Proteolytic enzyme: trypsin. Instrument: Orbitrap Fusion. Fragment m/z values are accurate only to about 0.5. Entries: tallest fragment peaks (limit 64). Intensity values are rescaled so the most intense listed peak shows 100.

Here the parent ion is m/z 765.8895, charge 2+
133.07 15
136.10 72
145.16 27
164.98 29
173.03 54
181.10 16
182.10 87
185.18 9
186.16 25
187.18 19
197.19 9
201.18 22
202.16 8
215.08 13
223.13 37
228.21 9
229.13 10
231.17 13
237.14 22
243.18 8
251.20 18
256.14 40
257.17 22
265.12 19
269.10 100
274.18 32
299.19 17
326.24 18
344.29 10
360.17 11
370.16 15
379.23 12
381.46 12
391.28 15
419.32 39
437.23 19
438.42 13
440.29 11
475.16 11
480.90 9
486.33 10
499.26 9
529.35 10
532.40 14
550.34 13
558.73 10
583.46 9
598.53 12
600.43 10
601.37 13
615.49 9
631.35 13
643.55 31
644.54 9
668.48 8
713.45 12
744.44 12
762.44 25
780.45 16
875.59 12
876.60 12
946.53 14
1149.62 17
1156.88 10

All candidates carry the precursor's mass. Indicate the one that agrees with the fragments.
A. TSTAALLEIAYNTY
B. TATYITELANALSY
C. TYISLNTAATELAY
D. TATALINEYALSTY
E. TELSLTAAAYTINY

Selected: B, TATYITELANALSY.

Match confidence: secure, 99%
Ions assigned:
mz,ion
269.10,y2
182.10,y1
136.10,imm(Y)
173.03,b2
256.14,b3-18
419.32,b4-18
274.18,b3
145.16,a2
762.44,b7-18
437.23,b4
1149.62,b11
780.45,b7
532.40,b5-18
946.53,b9-18
550.34,b5